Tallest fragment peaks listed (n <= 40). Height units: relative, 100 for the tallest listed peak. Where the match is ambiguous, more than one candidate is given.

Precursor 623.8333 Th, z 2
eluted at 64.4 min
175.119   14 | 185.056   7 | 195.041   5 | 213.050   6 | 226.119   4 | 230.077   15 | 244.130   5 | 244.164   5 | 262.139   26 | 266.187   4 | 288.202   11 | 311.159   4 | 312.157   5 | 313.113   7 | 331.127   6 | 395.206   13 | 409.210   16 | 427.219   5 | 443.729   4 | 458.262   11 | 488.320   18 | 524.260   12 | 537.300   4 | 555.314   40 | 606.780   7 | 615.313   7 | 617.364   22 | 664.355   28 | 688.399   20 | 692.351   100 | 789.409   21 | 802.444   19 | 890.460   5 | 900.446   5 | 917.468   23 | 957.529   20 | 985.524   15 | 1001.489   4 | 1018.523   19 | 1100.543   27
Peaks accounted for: {"244.130": "y(2)-H2O", "262.139": "y(2)", "311.159": "b(5) 2+", "312.157": "int PVD", "395.206": "b(7) 2+", "409.210": "int PPVD", "427.219": "y(8)-NH3 2+", "443.729": "b(8) 2+", "458.262": "y(4)", "524.260": "b(4)", "537.300": "y(5)-H2O", "555.314": "y(5)", "615.313": "prec-NH3 2+", "664.355": "a(6)", "692.351": "b(6)", "789.409": "b(7)", "957.529": "a(9)", "985.524": "b(9)", "1100.543": "b(10)"}
Plausible peptides:
- RGYFPAPPVDK | 0.99
Modifications: none
Theoretical neutral mass: 1245.6506 Da
Backbone bonds with an ion: 7 of 10
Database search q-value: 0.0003
Species: Aquifex aeolicus
Likely also present: DNTDNAESIIR, 2+, precursor 624.30. Ions: y(1) 175.119, b(2) 230.077, y(2) 288.202, b(3) 331.127, y(4) 488.320, y(5) 617.364, y(6) 688.399, y(7) 802.444, y(8) 917.468

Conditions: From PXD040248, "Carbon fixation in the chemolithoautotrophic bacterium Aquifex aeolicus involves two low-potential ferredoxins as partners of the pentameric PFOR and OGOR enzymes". Species: Aquifex aeolicus. Recorded for this sample: strain: VF5; material: cells; medium: SME mineral medium with H2/CO2 and thiosulfate; time: late exponential phase; extract: soluble fraction. Protease for the digest: trypsin. Measured on Q Exactive (HCD).